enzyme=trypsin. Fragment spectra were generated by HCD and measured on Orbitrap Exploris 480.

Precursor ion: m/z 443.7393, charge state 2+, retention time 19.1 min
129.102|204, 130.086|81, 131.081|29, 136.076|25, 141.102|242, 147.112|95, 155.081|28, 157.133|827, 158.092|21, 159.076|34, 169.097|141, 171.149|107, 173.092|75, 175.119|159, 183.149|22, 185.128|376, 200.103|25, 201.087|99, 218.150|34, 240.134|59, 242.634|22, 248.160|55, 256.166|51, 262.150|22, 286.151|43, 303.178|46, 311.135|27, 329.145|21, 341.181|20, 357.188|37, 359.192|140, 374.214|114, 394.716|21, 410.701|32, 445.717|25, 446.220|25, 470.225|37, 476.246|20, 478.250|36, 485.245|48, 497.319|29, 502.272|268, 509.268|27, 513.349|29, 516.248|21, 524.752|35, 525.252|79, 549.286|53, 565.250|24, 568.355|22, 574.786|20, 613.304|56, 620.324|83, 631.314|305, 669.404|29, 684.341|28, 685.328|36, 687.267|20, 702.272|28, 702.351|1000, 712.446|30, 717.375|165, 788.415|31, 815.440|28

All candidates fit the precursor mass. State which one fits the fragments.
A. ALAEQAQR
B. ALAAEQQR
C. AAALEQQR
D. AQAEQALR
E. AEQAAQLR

Candidate A.

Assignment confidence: high, 99%
Fragment annotation: y1 +R at 175.119, y2 +Q at 303.178, y3 +A at 374.214, y4 +Q at 502.272, y5 +E at 631.314, y6 +A at 702.351, y7 +L at 815.440, b2 +AL at 185.128, b3 +A at 256.166, y1-NH3 at 158.092, y2-NH3 at 286.151, y3-NH3 at 357.188, y4-NH3 at 485.245, y5-H2O at 613.304, y6-H2O at 684.341, y6-NH3 at 685.328, a2 at 157.133, int. AE-CO at 173.092, int. QA at 200.103, int. AE at 201.087, int. AEQ-H2O at 311.135, int. AEQ at 329.145